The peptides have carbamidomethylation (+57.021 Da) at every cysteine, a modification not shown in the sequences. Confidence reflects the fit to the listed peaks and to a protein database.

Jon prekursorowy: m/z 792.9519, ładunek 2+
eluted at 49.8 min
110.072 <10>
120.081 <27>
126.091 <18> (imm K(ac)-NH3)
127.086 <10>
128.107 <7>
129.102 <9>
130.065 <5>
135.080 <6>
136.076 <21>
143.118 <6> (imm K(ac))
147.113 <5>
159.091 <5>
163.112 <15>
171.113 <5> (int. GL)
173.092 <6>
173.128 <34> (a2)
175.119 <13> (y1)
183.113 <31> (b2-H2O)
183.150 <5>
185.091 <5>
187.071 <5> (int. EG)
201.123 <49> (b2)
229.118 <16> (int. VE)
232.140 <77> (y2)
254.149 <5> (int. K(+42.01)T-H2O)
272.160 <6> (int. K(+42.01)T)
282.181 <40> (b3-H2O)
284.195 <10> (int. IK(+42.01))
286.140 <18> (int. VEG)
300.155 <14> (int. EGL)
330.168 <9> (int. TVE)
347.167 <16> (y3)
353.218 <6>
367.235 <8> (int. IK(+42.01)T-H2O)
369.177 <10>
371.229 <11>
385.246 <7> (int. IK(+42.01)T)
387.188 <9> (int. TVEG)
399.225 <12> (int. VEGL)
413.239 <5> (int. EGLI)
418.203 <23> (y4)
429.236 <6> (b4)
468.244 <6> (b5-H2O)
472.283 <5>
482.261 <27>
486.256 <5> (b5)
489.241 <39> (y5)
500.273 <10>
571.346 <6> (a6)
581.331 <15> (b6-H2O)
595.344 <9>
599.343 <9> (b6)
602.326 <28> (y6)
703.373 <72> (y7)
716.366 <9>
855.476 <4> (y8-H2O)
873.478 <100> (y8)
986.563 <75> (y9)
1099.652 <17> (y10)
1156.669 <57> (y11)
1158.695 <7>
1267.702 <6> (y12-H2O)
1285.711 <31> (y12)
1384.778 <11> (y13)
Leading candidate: VTVEGLIK(+42.01)TIAADGR
Confidence: 0.99
Not ruled out: n/a
Modifications: acetylation on K8
Monoisotopic mass: 1583.8883 Da
Precursor mass error: +0.6 ppm
From protein: DNA polymerase I (polA, Q9S2K0)
Organism: Streptomyces coelicolor

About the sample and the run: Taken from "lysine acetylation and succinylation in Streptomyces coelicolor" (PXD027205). The sample was prepared from Streptomyces coelicolor. Sample conditions: strain: M145; material: mycelium cells; medium: TSB with 50 mM glucose; time: log phase, 2 days. Proteins were digested with trypsin. Fragmentation by HCD; spectra measured on Q Exactive HF-X.